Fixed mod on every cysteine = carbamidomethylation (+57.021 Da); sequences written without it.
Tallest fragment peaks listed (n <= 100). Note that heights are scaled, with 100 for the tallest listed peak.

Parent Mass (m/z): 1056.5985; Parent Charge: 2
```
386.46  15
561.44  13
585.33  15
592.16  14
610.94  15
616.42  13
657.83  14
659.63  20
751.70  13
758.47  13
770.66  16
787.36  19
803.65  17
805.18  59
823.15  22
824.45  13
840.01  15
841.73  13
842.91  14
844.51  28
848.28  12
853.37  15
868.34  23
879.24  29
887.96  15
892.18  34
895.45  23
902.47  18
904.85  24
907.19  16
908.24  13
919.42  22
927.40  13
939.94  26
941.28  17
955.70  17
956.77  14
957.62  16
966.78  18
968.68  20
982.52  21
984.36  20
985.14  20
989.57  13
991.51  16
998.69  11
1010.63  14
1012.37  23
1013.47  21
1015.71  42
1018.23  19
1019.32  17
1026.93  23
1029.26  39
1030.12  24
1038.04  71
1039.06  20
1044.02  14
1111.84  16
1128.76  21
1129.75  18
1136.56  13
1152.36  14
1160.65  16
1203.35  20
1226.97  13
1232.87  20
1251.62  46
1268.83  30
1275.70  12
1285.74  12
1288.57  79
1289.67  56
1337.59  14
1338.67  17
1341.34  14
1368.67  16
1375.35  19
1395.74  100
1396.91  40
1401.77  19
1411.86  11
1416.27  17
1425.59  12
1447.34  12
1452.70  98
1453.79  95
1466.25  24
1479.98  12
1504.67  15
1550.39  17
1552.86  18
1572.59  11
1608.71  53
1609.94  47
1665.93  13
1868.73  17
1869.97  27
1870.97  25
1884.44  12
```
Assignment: SFAVVGVGPAVNGIGPVYAIPK (confident, 98%)
Mods: none
Formula: C100H158N24O26
Precursor mass error: +2.1 ppm
Matched intensity: 29%
Cleavages seen: 8 of 21
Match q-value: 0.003
Protein match: acetyl-CoA C-acyltransferase (KP509_28G031000, A0A8T2RCJ5)
Organism: Ceratopteris richardii
Order not fixed by the main ion series: S1-V5, P9-V11, N12-G13, P16-K22
Fragment ions: 787.36 y7+ | 844.51 y8+ | 957.62 y9+ | 1128.76 y11+ | 1395.74 y14+ | 1452.70 y15+ | 1608.71 y17+ | 805.18 y17++ | 561.44 b6+ | 984.36 b11+ | 1268.83 b14+ | 1251.62 b14-NH3+ | 1504.67 b17-NH3+ | 1129.75 y11+ M+1 | 1396.91 y14+ M+1 | 1453.79 y15+ M+1

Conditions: The specimen is from Ceratopteris richardii. Sample conditions: run type: fraction series; material: frond extract; extract: native extract, size exclusion chromatography. The digestion used trypsin. Spectra were acquired on Orbitrap Fusion. Fragment m/z values are accurate only to about 0.5.